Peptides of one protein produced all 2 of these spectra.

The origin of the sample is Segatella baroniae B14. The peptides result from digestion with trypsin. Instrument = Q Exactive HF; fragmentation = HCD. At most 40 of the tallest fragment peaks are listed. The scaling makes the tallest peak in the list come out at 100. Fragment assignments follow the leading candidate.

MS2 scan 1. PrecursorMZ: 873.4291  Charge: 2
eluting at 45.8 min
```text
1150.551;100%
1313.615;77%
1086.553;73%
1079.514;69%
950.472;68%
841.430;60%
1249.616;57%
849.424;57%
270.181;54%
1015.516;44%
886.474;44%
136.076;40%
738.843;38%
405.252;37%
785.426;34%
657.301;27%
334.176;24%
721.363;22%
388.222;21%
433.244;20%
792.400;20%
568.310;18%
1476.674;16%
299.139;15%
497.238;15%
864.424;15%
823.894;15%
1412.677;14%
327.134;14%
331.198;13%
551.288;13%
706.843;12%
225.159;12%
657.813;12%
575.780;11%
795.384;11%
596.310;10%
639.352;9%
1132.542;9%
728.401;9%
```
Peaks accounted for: 331.198 is y3; 721.363 is y6; 792.400 is y7; 849.424 is y8; 950.472 is y9; 1079.514 is y10; 1150.551 is y11; 575.780 is y11^2; 1313.615 is y12; 1476.674 is y13; 738.843 is y13^2; 795.384 is y14^2; 823.894 is y15^2; 270.181 is b3; 433.244 is b4; 596.310 is b5; 728.401 is y7-64; 785.426 is y8-64; 886.474 is y9-64; 1015.516 is y10-64; 1086.553 is y11-64; 1132.542 is y11-18; 1249.616 is y12-64; 1412.677 is y13-64; 706.843 is y13-64^2; 405.252 is a4; 568.310 is a5; 841.430 is precursor-64^2; 864.424 is precursor-18^2; 299.139 is int YY-28; 327.134 is int YY; 334.176 is int GLY; 497.238 is int GLYY; 136.076 is immonium Y
Match: VGLYYAETGASM(ox)RPSK
Match probability: 99%

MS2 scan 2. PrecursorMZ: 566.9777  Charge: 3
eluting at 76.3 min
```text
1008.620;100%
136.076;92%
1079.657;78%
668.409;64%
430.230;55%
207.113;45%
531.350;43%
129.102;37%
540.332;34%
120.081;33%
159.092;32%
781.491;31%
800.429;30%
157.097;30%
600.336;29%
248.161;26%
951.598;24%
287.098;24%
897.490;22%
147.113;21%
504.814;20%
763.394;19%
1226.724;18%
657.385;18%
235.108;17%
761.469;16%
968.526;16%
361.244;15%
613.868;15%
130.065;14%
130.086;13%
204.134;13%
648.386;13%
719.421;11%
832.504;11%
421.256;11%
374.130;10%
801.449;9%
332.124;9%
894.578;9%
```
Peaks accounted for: 147.113 is y1; 248.161 is y2; 361.244 is y3; 531.350 is y5; 668.409 is y6; 781.491 is y7; 894.578 is y8; 951.598 is y9; 1008.620 is y10; 504.814 is y10^2; 1079.657 is y11; 540.332 is y11^2; 1226.724 is y12; 613.868 is y12^2; 657.385 is y13^2; 800.429 is y17^2; 157.097 is b2; 130.086 is y1-17; 129.102 is a2; 207.113 is int SF-28; 235.108 is int SF; 287.098 is int GGGD; 421.256 is int GLIH; 120.081 is immonium F
Match: VGGGDSFAGGLIHGLLTK
Match probability: 99%

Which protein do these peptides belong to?
2-dehydro-3-deoxygluconokinase (PBR_1316, D8DWR0).

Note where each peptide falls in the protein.
VGLYYAETGASMRPSK (86-101), VGGGDSFAGGLIHGLLTK (277-294).

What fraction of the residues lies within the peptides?
10% (34 of 340 residues).